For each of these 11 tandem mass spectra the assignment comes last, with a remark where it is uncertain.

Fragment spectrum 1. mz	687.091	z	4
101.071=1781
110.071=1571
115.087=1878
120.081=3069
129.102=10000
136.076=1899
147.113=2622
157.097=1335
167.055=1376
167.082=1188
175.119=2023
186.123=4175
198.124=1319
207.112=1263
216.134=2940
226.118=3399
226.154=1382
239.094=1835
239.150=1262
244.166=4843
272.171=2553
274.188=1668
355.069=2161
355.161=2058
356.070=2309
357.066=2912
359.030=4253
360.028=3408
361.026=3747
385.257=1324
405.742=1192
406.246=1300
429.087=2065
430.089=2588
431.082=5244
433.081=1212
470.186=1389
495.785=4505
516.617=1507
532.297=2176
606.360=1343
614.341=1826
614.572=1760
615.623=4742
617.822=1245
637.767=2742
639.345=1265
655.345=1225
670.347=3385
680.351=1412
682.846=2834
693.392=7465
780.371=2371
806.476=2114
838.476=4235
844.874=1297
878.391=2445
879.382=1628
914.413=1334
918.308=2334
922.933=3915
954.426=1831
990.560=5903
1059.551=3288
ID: KQKPQEVPQEN[Deamidated]GM[Oxidation]EDPSISFSKPK
Reliability: 80%
Marked peaks:
* 129.102 = y1-H2O
* 693.392 = y6
* 990.560 = y9
* 244.166 = y2
* 495.785 = y9^2+
* 838.476 = b7
* 120.081 = b2-H2O^2+
* 682.846 = b12^2+
* 147.113 = y1
* 878.391 = b15^2+
* 532.297 = b9^2+
* 806.476 = y7
* 355.161 = PQE internal
* 954.426 = y17^2+
* 101.071 = immonium Q
* 470.186 = PQEN[Deamidated] internal
* 226.154 = y2-H2O
* 606.360 = y5
* 385.257 = b3
* 239.150 = b2-H2O
* 617.822 = y11^2+

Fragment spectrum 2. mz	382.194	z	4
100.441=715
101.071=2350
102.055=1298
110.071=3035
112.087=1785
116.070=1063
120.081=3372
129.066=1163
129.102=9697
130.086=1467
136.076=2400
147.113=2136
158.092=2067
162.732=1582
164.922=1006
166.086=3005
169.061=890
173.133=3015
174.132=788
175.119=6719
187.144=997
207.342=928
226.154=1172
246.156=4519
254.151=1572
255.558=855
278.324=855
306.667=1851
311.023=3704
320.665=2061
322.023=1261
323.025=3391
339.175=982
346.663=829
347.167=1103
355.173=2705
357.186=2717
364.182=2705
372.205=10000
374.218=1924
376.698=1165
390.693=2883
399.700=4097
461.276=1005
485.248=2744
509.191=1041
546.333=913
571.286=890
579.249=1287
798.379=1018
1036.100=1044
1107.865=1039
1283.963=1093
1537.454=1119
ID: KIC[Propionamide]SHSAPEQQAR
Reliability: 60%
Marked peaks:
* 175.119 = y1
* 246.156 = y2
* 399.700 = b7^2+
* 110.071 = immonium H
* 390.693 = b7-H2O^2+
* 357.186 = y3-NH3
* 355.173 = b6-H2O^2+
* 364.182 = b6^2+
* 101.071 = immonium Q
* 158.092 = y1-NH3
* 320.665 = b5^2+
* 374.218 = y3
* 112.087 = immonium R-NH3
* 102.055 = immonium E

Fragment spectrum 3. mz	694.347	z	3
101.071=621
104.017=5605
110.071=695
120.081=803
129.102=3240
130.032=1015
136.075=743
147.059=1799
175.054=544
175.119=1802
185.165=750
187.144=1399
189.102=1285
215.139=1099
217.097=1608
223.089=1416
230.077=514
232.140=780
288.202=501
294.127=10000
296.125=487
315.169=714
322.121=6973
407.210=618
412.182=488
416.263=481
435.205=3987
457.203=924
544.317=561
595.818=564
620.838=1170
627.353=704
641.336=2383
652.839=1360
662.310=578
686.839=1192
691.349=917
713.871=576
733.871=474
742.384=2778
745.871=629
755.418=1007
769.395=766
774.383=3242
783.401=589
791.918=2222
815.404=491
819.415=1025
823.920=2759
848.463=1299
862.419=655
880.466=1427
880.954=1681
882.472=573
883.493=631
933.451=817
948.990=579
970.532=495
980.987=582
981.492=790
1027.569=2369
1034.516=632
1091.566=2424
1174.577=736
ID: C[Propionamide]FIVGADNVGSKQM[Oxidation]QQIR
Reliability: 75%
Marked peaks:
* 294.127 = a2
* 322.121 = b2
* 435.205 = b3
* 774.383 = y14^2+
* 742.384 = y14-CH4SO^2+
* 823.920 = y15^2+
* 1091.566 = y9
* 1027.569 = y9-CH4SO
* 791.918 = y15-CH4SO^2+
* 175.119 = y1
* 147.059 = a1
* 880.466 = y16^2+
* 652.839 = y11^2+
* 848.463 = y16-CH4SO^2+
* 686.839 = b13-H2O^2+
* 620.838 = y11-CH4SO^2+
* 819.415 = y6
* 755.418 = y6-CH4SO
* 691.349 = y5
* 120.081 = immonium F
* 627.353 = y5-CH4SO
* 745.871 = y13^2+
* 101.071 = immonium Q
* 407.210 = a3
* 713.871 = y13-CH4SO^2+
* 595.818 = y10^2+
* 544.317 = y4
* 230.077 = DN internal
* 288.202 = y2
* 815.404 = y15-NH3^2+
* 416.263 = y3

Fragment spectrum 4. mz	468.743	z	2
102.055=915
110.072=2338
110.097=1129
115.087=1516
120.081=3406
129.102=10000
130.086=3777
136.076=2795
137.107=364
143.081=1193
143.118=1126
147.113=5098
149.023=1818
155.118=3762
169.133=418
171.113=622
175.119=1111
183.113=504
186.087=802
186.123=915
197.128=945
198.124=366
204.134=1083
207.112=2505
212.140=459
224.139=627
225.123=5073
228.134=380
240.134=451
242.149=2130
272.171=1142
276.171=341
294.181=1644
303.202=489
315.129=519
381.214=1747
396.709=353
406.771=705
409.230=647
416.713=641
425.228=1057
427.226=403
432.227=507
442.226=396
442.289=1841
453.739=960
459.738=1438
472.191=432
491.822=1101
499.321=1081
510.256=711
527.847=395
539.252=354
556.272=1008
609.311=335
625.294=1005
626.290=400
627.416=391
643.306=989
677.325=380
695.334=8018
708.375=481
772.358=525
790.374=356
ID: [Delta:H(2)C(2)]-SKGQESFK
Reliability: 85%
Marked peaks:
* 129.102 = y1-H2O
* 695.334 = y6
* 147.113 = y1
* 225.123 = b2-NH3
* 130.086 = y1-NH3
* 120.081 = immonium F
* 242.149 = b2
* 381.214 = y3
* 294.181 = y2
* 459.738 = precursor-H2O^2+
* 556.272 = b5
* 625.294 = b6-H2O
* 643.306 = b6
* 102.055 = immonium E
* 186.123 = KG internal
* 186.087 = GQ internal
* 510.256 = y4
* 224.139 = b2-H2O
* 772.358 = b7-H2O
* 315.129 = GQE internal
* 427.226 = b4
* 677.325 = y6-H2O
* 790.374 = b7
* 276.171 = y2-H2O

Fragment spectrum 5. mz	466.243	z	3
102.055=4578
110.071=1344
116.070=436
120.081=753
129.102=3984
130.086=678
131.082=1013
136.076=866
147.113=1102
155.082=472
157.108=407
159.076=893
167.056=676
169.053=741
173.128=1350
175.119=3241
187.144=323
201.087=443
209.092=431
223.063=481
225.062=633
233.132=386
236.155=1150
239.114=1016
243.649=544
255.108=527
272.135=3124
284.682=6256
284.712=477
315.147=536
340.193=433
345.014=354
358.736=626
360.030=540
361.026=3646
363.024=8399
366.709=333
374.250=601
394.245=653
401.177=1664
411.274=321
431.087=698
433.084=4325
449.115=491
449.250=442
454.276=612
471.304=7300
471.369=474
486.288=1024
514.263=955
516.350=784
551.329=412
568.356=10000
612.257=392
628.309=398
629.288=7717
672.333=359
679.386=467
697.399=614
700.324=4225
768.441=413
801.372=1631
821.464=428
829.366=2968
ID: RN[Deamidated]EIDAEPPAKR
Reliability: 99%
Marked peaks:
* 568.356 = y5
* 629.288 = b5
* 471.304 = y4
* 284.682 = y5^2+
* 102.055 = immonium E
* 700.324 = b6
* 175.119 = y1
* 272.135 = b2
* 829.366 = b7
* 401.177 = b3
* 801.372 = a7
* 236.155 = y4^2+
* 514.263 = b4
* 394.245 = PPAK internal
* 697.399 = y6
* 454.276 = y4-NH3
* 374.250 = y3
* 315.147 = b5^2+
* 255.108 = b2-NH3
* 679.386 = y6-H2O
* 201.087 = AE internal
* 768.441 = y7
* 551.329 = y5-NH3
* 157.108 = y1-H2O
* 612.257 = b5-NH3
* 672.333 = a6

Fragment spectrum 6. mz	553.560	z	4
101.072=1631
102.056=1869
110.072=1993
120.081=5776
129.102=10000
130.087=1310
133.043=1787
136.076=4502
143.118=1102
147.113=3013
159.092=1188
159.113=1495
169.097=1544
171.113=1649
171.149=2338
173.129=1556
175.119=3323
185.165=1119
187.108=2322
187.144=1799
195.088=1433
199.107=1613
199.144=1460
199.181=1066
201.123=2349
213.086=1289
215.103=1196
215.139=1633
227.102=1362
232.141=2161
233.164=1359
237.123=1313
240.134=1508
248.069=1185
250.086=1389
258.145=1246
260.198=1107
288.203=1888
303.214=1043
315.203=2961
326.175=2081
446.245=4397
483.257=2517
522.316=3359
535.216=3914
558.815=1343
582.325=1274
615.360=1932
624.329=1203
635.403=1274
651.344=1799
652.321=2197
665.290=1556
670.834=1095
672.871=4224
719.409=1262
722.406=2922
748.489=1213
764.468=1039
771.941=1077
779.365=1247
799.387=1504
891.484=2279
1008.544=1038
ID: VPTANVSVVDLTC[Carbamidomethyl]RLE[Methyl]KPAK
Reliability: 15%
Competing matches: VPTANVSVVDLTC[Carbamidomethyl]R[Methyl]LEKPAK [15%]; VPTANVSVVDLTC[Carbamidomethyl]RLEK[Methyl]PAK [10%]
These differ only in where the modification sits.
Marked peaks (first sequence):
* 129.102 = y1-H2O
* 672.871 = y11^2+
* 147.113 = y1
* 315.203 = y3
* 722.406 = y12^2+
* 483.257 = b5
* 201.123 = y2-NH3
* 615.360 = y10^2+
* 651.344 = b7-H2O
* 133.043 = immonium C(cam)
* 558.815 = y9^2+
* 130.087 = y1-NH3
* 582.325 = b6
* 771.941 = y13^2+

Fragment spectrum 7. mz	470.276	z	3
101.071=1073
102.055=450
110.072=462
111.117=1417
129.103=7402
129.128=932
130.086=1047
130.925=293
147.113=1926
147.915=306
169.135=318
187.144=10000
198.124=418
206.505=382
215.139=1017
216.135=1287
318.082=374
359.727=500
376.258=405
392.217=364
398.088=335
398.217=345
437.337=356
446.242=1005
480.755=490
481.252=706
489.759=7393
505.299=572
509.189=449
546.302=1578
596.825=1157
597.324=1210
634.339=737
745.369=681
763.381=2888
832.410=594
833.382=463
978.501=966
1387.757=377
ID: KMASMTIKSLLGK picked at isotope +1
Reliability: 50%
Marked peaks:
* 129.103 = y1-H2O
* 489.759 = b9^2+
* 763.381 = b7
* 147.113 = y1
* 546.302 = b10^2+
* 130.086 = y1-NH3
* 446.242 = b8^2+
* 978.501 = b9
* 481.252 = b9-NH3^2+
* 745.369 = b7-H2O
* 480.755 = b9-H2O^2+

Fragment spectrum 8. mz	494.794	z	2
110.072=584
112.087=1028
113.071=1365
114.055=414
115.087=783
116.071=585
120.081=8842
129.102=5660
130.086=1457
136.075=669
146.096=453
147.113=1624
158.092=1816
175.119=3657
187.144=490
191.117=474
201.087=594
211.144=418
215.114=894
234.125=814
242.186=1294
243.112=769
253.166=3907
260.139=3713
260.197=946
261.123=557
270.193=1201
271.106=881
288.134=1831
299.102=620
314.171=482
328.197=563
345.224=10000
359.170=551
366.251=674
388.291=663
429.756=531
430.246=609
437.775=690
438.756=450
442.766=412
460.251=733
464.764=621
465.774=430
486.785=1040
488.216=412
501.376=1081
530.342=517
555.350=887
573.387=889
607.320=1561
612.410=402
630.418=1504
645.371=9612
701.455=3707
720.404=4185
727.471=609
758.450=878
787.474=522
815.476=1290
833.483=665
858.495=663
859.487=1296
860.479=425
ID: [Delta:H(2)C(2)]-NFAELKIK
Reliability: 65%
Marked peaks:
* 120.081 = immonium F
* 129.102 = y1-H2O
* 260.139 = a2
* 701.455 = y6
* 288.134 = b2
* 147.113 = y1
* 630.418 = y5
* 130.086 = y1-NH3
* 113.071 = a1
* 242.186 = y2-H2O
* 501.376 = y4
* 260.197 = y2
* 271.106 = b2-NH3
* 388.291 = y3
* 359.170 = b3
* 314.171 = AEL internal
* 488.216 = b4
* 612.410 = y5-H2O

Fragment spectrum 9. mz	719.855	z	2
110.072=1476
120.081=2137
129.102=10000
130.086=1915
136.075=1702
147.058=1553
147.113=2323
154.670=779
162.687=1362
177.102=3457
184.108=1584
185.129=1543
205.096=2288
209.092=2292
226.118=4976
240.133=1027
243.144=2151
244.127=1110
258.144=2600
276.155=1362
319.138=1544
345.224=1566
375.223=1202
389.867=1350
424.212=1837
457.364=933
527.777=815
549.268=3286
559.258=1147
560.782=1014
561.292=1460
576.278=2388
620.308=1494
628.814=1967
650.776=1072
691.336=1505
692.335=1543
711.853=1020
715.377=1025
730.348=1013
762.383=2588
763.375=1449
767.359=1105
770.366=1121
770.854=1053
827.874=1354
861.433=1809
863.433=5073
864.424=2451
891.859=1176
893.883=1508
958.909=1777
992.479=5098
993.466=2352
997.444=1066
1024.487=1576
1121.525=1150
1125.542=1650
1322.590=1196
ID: GFNKETAAAC[Propionamide]VEK
Reliability: 75%
Marked peaks:
* 129.102 = y1-H2O
* 992.479 = y9
* 863.433 = y8
* 226.118 = TAA-H2O internal
* 177.102 = a2
* 549.268 = y4
* 258.144 = y2-H2O
* 762.383 = y7
* 576.278 = b5
* 147.113 = y1
* 205.096 = b2
* 120.081 = immonium F
* 130.086 = y1-NH3
* 319.138 = b3
* 691.336 = y6
* 620.308 = y5
* 276.155 = y2
* 375.223 = y3
* 559.258 = b5-NH3
* 244.127 = TAA internal
* 560.782 = y10^2+
* 730.348 = b7-H2O

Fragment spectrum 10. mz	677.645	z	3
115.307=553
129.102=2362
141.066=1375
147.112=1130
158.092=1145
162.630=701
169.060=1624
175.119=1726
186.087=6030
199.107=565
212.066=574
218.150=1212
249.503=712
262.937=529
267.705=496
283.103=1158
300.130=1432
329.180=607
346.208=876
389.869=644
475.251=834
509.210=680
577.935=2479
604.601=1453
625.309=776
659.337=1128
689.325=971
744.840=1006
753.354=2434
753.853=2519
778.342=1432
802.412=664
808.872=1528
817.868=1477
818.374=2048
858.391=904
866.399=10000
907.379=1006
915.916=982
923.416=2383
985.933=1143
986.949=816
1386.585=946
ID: ANNPEQNRLSEC[Carbamidomethyl]E[Methyl]EQAK
Reliability: 80%
Marked peaks:
* 866.399 = y14^2+
* 186.087 = b2
* 753.853 = y12^2+ M+1
* 577.935 = y14^3+
* 753.354 = y12^2+
* 923.416 = y15^2+
* 129.102 = y1-H2O
* 818.374 = y13^2+ M+1
* 169.060 = b2-NH3
* 808.872 = y13-H2O^2+
* 817.868 = y13^2+
* 300.130 = b3
* 778.342 = y6
* 218.150 = y2
* 283.103 = b3-NH3
* 158.092 = a2
* 147.112 = y1
* 744.840 = y12-NH3^2+
* 907.379 = y7
* 689.325 = y11^2+
* 346.208 = y3
* 475.251 = y4
* 329.180 = y3-NH3

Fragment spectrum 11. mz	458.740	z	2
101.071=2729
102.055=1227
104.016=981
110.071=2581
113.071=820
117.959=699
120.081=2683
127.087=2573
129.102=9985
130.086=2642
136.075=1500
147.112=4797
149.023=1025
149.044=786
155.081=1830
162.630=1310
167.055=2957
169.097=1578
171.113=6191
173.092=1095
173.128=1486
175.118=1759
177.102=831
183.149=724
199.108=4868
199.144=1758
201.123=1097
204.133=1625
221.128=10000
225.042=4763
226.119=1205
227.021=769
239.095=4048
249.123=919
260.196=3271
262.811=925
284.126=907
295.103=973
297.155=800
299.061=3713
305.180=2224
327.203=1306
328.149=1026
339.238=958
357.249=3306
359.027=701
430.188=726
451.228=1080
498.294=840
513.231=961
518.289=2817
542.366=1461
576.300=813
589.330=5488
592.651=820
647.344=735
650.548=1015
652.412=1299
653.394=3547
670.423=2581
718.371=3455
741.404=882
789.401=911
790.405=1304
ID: [Delta:H(2)C(2)]-TAEAGGVTGK
Reliability: 85%
Marked peaks:
* 129.102 = y1-H2O
* 171.113 = a2
* 589.330 = y7
* 199.108 = b2
* 147.112 = y1
* 718.371 = y8
* 518.289 = y6
* 130.086 = y1-NH3
* 305.180 = y3
* 204.133 = y2
* 102.055 = immonium E
* 328.149 = b3
* 513.231 = b6
* 789.401 = y9

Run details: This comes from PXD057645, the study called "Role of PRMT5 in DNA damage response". Sample organism: Homo sapiens. The sample was digested using trypsin. Instrument: Orbitrap Exploris 240; fragmentation: HCD.